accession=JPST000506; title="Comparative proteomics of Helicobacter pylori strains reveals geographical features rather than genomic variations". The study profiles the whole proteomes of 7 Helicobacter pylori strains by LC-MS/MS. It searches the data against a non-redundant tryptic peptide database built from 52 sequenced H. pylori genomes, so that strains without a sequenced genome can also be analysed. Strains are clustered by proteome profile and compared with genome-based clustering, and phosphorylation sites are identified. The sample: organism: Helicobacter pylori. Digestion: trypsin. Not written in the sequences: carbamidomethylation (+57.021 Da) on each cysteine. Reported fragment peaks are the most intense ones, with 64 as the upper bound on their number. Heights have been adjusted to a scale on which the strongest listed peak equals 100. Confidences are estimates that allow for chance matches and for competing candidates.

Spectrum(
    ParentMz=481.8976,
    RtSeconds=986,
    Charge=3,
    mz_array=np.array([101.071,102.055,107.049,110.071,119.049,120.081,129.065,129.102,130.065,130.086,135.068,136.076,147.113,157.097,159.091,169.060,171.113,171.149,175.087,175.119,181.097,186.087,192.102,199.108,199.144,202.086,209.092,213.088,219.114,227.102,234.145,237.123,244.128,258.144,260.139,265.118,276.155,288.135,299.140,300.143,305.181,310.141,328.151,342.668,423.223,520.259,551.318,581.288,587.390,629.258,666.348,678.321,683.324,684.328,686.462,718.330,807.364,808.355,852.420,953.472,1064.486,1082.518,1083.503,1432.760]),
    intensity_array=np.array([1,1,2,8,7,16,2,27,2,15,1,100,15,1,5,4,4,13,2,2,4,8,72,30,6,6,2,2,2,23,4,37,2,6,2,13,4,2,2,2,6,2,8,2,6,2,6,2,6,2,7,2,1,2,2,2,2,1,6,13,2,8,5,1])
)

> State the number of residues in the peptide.
It has 11 residues.

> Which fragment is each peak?
136.08 (imm(Y)) | 237.12 (a2) | 199.11 (TP internal) | 129.10 (y1-H2O) | 227.10 (PE internal) | 120.08 (imm(F)) | 147.11 (y1) | 130.09 (y1-NH3) | 265.12 (b2) | 953.47 (y7) | 328.15 (TPE internal) | 1082.52 (y8) | 666.35 (y5) | 551.32 (y4) | 852.42 (y6) | 423.22 (y3) | 258.14 (y2-H2O) | 159.09 (imm(W)) | 276.16 (y2) | 171.11 (TP-CO internal) | 181.10 (TP-H2O internal) | 260.14 (TW-CO internal) | 288.14 (TW internal) | 629.26 (PETWD internal) | 244.13 (DK internal) | 209.09 (PE-H2O internal) | 310.14 (TPE-H2O internal) | 581.29 (y9-H2O++) | 102.06 (imm(E))

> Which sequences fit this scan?
YTPETWDKFEK 99%

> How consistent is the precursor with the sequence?
theoretical_mz=481.8979; error=-0.6 ppm.